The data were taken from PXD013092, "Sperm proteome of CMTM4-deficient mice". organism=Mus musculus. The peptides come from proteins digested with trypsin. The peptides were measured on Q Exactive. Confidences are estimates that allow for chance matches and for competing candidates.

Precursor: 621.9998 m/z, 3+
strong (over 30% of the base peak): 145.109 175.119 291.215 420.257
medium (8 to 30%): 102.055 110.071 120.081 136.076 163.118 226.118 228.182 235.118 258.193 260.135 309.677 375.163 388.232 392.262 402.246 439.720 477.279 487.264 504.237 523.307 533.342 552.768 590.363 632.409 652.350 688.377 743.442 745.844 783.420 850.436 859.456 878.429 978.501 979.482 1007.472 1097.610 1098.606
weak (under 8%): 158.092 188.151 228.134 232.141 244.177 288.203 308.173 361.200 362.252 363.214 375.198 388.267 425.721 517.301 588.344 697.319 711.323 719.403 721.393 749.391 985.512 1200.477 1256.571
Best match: [iTRAQ4plex]-RYGPMEEPQVIEK[iTRAQ4plex]
P(correct): 99%
Competing matches: n/a
PTMs: an iTRAQ 4-plex tag on the N-terminus and an iTRAQ 4-plex tag on K13
Formula: C77[13C]6H134N20[15N]2O24S
Neutral mass: 1862.978 Da
Ion assignments:
- y1, 291.215
- tag ion, 145.109
- y2, 420.257
- a7, 979.482
- y3, 533.342
- y2-18, 402.246
- y4, 632.409
- Imm-Y, 136.076
- b6, 878.429
- b7, 1007.472
- b6^2, 439.720
- b8^2, 552.768
- b7^2, 504.237
- a6, 850.436
- y5-17, 743.442
- b4^2, 309.677
- Imm-E, 102.055
- b5^2, 375.198
- a5, 721.393
- b5, 749.391